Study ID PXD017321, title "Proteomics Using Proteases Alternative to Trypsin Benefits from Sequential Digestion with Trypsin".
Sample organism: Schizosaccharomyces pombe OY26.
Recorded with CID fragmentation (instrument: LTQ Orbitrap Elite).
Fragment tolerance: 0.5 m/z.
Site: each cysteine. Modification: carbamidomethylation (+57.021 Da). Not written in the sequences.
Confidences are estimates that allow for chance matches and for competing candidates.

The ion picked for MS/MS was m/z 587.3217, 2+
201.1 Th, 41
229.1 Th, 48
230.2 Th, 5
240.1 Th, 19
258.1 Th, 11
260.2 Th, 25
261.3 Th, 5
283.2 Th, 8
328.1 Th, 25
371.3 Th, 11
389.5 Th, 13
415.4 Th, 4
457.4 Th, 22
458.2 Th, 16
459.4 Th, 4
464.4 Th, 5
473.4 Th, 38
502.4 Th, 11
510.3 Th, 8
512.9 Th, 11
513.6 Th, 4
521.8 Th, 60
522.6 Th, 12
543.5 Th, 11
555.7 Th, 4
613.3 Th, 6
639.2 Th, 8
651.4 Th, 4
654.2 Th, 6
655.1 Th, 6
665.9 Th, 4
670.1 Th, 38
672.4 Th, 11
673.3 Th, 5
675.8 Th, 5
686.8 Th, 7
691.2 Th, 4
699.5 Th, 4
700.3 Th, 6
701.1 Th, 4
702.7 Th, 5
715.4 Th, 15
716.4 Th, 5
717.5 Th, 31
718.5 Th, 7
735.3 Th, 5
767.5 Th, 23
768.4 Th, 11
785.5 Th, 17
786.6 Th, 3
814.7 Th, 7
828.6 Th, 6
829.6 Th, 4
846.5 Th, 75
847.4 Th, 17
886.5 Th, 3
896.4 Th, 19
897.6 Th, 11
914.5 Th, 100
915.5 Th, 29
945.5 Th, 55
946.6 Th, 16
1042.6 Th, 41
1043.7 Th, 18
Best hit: DLVEQSIEKI
How sure: firm, 99%
Mods: none
Monoisotopic mass: 1172.6289 Da
Mass error: -0.0 ppm
Protein: Bifunctional purine biosynthesis protein ade10 (ade10, O74928)
Location: 83-92
Organism: Schizosaccharomyces pombe
Measured neutral mass: 1172.629 Da
Fragment assignments:
a2	201.1
b2	229.1
y2	260.2
b3	328.1
y3-H2O	371.3
y3	389.5
b4	457.4
y8^2+	473.4
y4	502.4
b9^2+	521.8
b6	672.4
b6 isotope	673.3
y6-H2O	699.5
y6	717.5
y6 isotope	718.5
b7-H2O	767.5
b7	785.5
b7 isotope	786.6
y7	846.5
y7 isotope	847.4
a8	886.5
b8-H2O	896.4
b8-H2O isotope	897.6
b8	914.5
b8 isotope	915.5
y8	945.5
y8 isotope	946.6
b9	1042.6
b9 isotope	1043.7